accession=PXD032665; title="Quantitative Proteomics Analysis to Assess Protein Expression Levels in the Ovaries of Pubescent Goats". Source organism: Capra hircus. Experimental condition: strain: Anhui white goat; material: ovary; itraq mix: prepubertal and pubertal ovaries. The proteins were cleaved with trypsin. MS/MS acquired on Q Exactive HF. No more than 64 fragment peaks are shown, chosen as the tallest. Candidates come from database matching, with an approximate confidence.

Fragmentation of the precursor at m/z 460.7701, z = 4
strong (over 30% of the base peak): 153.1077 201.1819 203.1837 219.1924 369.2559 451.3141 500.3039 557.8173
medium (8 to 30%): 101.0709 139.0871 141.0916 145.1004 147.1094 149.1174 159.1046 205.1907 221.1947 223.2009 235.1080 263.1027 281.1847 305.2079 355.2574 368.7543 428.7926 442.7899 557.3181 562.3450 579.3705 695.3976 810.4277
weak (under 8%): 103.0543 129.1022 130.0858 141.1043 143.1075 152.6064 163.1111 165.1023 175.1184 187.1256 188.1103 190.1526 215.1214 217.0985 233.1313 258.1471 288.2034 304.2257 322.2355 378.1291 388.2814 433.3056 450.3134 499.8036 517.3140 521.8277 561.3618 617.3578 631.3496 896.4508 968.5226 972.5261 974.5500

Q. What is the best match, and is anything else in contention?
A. [iTRAQ8plex]-K[iTRAQ8plex]FDDFQK[iTRAQ8plex]
Est. probability: 99%

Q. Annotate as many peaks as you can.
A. 101.0709 imm. Q | 305.2079 intact tag | 369.2559 b1++ | 378.1291 internal FDD | 433.3056 y1-H2O+ | 442.7899 b2++ | 451.3141 y1+ | 500.3039 b3++ | 557.8173 b4++ | 561.3618 y2-H2O+ | 562.3450 y2-NH3+ | 579.3705 y2+ | 631.3496 b5++

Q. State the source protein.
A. Spectrin alpha chain, non-erythrocytic 1 (SPTAN1, A0A452EHE9), residues 1112 to 1118.

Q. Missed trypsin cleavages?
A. Total missed: 1 (after K1).